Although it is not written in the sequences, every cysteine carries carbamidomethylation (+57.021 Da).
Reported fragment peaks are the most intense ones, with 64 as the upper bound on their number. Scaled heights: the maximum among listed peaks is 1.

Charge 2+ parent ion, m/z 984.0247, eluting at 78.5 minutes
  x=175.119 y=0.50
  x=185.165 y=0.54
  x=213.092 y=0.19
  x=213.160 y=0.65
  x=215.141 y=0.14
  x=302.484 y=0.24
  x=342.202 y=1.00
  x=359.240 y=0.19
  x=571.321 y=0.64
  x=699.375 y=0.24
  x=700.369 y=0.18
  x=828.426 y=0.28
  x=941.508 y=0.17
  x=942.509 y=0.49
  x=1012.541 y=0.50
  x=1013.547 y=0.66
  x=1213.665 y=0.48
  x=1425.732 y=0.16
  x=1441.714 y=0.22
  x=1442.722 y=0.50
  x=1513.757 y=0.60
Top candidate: IVELANDSLALEQPDLAR
Estimated confidence: confident, 99%
Modifications: none
Formula: C85H143N23O30
Observed mass: 1966.035 Da
Order not shown by the fragments: I1-V2, L4-A5, N6-L9, P14-D15, L16-A17
Peak labels: 175.119 (y1) | 185.165 (a2) | 213.160 (b2) | 342.202 (b3) | 359.240 (y3) | 571.321 (y5) | 699.375 (y6) | 828.426 (y7) | 941.508 (y8) | 1012.541 (y9) | 1441.714 (y13)

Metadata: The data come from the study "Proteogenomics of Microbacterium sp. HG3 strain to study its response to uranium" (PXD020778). The sample is from Microbacterium sp. Conditions of this sample: strain: HG3. Protein digestion was performed with trypsin. Spectra were acquired on Q Exactive HF.